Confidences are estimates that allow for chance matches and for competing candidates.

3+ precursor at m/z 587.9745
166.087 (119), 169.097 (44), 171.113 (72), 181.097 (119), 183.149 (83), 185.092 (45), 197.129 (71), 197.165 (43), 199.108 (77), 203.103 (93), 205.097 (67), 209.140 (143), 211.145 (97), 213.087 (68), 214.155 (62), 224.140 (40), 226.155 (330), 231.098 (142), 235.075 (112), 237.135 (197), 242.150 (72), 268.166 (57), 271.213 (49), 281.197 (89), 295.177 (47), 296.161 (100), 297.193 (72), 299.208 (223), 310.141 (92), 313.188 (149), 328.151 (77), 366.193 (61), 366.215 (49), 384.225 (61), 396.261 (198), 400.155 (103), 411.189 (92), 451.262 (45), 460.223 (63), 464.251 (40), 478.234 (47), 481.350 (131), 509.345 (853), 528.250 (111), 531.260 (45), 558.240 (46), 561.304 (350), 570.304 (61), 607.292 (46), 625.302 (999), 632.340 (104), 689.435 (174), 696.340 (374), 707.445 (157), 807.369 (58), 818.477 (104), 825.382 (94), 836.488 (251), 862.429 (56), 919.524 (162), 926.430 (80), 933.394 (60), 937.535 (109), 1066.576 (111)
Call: KGIPLPTETEAPKSM(ox)F, confident
Modified residues: oxidation on M15
Formula: C79H128N18O25S
Calculated monoisotopic mass: 1760.9019 Da
Precursor mass error: -0.1 ppm
Intensity explained: 84%
Cleavages seen: 11 of 15
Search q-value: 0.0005
Source protein: ATP synthase F(0) complex subunit B1, mitochondrial (asb-1, Q20053)
Protein positions: 47-62
Precursor neutral mass: 1760.902 Da
Stretches of unproven order: K1-I3, P6-T7, S14-M15
Annotation:
y1 +F 166.087
y3 +SM(ox) 400.155
y4 +K 528.250
y5 +P 625.302
y6 +A 696.340
y7 +E 825.382
y8 +T 926.430
b3 +KGI 299.208
b4 +P 396.261
b5 +L 509.345
b7 +PT 707.445
b8 +E 836.488
b9 +T 937.535
b10 +E 1066.576
y4-CH4SO 464.251
y5-CH4SO 561.304
y5-H2O 607.292
y6-CH4SO 632.340
y7-H2O 807.369
y8-CH4SO 862.429
b2-NH3 169.097
b3-H2O 281.197
b7-H2O 689.435
b8-H2O 818.477
b9-H2O 919.524
a3 271.213
a5 481.350
internal GI 171.113
internal PT-H2O 181.097
internal IP-CO 183.149
internal PT 199.108
internal TE-CO 203.103
internal IP 211.145
internal TE-H2O 213.087
internal PK 226.155
internal TE 231.098
internal SM(ox) 235.075
internal GIP 268.166
internal PKS-H2O 295.177
internal APK 297.193
internal PTE-H2O 310.141
internal PKS 313.188
internal PTE 328.151
internal APKS 384.225
internal PKSM(ox) 460.223
internal PTETE 558.240

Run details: The sample analysed here came from Caenorhabditis elegans. Proteins were proteolysed with chymotrypsin.